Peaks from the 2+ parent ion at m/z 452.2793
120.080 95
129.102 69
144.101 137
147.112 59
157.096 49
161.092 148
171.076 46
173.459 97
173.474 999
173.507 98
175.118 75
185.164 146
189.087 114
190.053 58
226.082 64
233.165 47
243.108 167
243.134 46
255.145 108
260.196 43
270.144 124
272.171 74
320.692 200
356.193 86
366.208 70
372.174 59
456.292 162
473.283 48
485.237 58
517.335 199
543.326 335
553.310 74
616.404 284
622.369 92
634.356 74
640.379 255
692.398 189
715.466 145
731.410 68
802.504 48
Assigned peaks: 616.404 is y6; 517.335 is y5; 161.092 is a2; 715.466 is y7; 270.144 is b3-H2O; 189.087 is b2; 129.102 is y1-H2O; 147.112 is y1; 802.504 is y8; 171.076 is b2-H2O; 260.196 is y2
Proposed peptides:
  TSVVGSLLK (secure, 99%)
Formula: C40H74N10O13; Share of listed intensity explained: 24%; Taxon: Sus scrofa
Further peaks fit a co-eluting peptide: NQLEEVPSALPR, 3+, precursor 451.58. Ions: 175.118 is y1; 243.108 is b2; 272.171 is y2; 356.193 is b3; 456.292 is y4; 485.237 is b4; 543.326 is y5; 640.379 is y6

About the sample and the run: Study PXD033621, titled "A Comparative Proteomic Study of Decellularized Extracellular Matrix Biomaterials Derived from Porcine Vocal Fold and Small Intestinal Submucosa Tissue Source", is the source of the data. The material is from Sus scrofa. Recorded for this sample: material: vocal fold; treatment: decellularized. Peptides were produced with trypsin as the protease. Spectra from Orbitrap Fusion.